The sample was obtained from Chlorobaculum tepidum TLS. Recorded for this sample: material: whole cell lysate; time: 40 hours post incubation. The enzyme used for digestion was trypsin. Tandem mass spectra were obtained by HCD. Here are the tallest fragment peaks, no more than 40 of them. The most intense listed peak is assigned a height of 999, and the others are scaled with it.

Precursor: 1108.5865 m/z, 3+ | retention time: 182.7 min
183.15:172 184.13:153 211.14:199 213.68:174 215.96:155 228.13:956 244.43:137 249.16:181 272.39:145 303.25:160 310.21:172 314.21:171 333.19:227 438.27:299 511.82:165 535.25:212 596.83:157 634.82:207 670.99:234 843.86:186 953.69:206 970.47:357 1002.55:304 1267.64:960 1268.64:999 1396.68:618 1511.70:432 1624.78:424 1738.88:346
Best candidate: INLSTSLGSPLVGAIYILDEPSIGLHQSDSAR
Match confidence: good
Modifications: none; Chemical formula: C146H239N39O49; Monoisotopic mass: 3322.7409 Da; Precursor error: -1.0 ppm; Backbone bonds with an ion: 8 of 31; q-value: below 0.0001; Source protein: UvrABC system protein A (uvrA2, Q8KF05); Residues: 483-514
Identified fragments:
183.15,internal-PL-CO
211.14,internal-PL
228.13,b2
310.21,internal-PLV
333.19,y3
438.27,internal-PLVGA
535.25,y5
970.47,y9
1267.64,y12
1268.64,y12 13C
1396.68,y13
1511.70,y14
1624.78,y15